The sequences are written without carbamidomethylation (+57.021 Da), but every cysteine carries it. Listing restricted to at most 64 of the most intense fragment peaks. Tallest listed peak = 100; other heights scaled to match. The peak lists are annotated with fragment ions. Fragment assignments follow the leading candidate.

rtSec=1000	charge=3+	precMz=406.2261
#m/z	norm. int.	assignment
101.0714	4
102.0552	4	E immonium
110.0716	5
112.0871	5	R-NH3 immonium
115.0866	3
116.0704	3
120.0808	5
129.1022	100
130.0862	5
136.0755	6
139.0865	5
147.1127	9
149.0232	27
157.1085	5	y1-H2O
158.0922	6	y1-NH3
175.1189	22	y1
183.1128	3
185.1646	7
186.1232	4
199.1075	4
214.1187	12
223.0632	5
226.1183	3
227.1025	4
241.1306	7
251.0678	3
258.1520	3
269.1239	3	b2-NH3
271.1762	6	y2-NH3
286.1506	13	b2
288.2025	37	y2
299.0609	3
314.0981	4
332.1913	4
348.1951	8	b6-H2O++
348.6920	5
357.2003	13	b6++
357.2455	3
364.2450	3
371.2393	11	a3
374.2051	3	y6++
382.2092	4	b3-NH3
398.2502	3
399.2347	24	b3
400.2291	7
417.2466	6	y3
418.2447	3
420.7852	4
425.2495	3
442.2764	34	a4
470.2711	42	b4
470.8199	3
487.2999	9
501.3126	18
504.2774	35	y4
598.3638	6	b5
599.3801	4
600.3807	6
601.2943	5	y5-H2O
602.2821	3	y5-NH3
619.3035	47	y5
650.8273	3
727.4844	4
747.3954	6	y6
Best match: RELAKDSELR - 99%
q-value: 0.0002 | Protein's organism: Homo sapiens | Measured neutral mass: 1215.656 Da

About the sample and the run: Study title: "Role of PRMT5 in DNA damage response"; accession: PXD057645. The sample was sourced from Homo sapiens. The protease here was trypsin. Precursors were fragmented using HCD; instrument: Orbitrap Exploris 240.